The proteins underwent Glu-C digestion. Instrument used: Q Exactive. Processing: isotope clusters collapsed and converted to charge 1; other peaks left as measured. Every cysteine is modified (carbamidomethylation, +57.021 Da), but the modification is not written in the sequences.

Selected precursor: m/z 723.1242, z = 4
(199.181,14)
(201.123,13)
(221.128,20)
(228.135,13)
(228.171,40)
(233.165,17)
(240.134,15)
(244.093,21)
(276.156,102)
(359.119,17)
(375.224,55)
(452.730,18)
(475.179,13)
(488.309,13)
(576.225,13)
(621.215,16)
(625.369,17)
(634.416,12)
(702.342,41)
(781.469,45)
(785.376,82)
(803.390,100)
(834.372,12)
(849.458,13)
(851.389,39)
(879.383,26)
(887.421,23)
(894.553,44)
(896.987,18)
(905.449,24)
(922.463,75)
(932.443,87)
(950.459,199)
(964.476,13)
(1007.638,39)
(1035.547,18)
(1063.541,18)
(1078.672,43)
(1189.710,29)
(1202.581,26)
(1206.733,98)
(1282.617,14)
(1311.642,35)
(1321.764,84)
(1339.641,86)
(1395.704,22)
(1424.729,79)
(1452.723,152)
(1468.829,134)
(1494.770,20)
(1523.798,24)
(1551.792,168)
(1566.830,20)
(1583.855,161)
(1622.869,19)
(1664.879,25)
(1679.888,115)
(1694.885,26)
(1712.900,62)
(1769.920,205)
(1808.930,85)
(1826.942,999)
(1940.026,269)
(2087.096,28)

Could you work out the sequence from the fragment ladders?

Precursor record: m/z 723.1242 | charge 4+ | neutral mass 2888.468 Da.

Reading from the C-terminal end, the y series starts at water plus a proton (19.018):
y2 276.156: +257.138 = a gap that may be E + K, or R + T (this step gives no order)
y3 375.224: +99.068 = V
y4 488.309: +113.085 = L/I
y5 625.369: +137.060 = H
y6 781.469: +156.100 = R
y7 894.553: +113.084 = L/I
y8 1007.638: +113.085 = L/I
y9 1078.672: +71.034 = A
y10 1206.733: +128.061 = Q
y11 1321.764: +115.031 = D
y12 1468.829: +147.065 = F
y13 1583.855: +115.026 = D
y14 1712.900: +129.045 = E
y15 1769.920: +57.020 = G
y16 1826.942: +57.022 = G
y17 1940.026: +113.084 = L/I
y18 2087.096: +147.070 = F
The gap from the last y ion to the whole peptide (MH+) is 802.38, which corresponds to residues not identified by this step

The b-ion series, read from the N-terminus, with a start of 1.007 (one proton):
b2 228.171: +227.164 = a gap that may be K + V (this step gives no order)
b? 702.342: +474.171 = residues not identified by this step
b? 803.390: +101.048 = T
b? 950.459: +147.069 = F
b? 1063.541: +113.082 = L/I

Sequence with mass gaps: [227.164 Da][474.171 Da]TFLGGEDFDQALLRHLV[257.138 Da]. Any L could be I.

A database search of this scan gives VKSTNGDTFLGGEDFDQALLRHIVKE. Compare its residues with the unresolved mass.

227.164 Da is VK, whose residues add up to 227.163.
474.171 Da is STNGD, whose residues add up to 474.171.
257.138 Da is KE, whose residues add up to 257.138.
The whole peptide comes to 2888.467 Da, against 2888.468 measured.

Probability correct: 99%
Marked peaks: 276.156: y2, 375.224: y3, 488.309: y4, 625.369: y5, 781.469: y6, 894.553: y7, 1007.638: y8, 1078.672: y9, 1206.733: y10, 1321.764: y11, 1468.829: y12, 1583.855: y13, 1712.900: y14, 1769.920: y15, 1826.942: y16, 1940.026: y17, 2087.096: y18, 1395.704: y25 2+, 228.171: b2, 702.342: b7, 803.390: b8, 950.459: b9, 1063.541: b10, 1189.710: y10-NH3, 1566.830: y13-NH3, 1694.885: y14-H2O, 1808.930: y16-H2O, 1035.547: y18-NH3 2+, 785.376: b8-H2O, 932.443: b9-H2O, 922.463: a9, 228.135: internal-LGG, 244.093: internal-DQ, 359.119: internal-GGED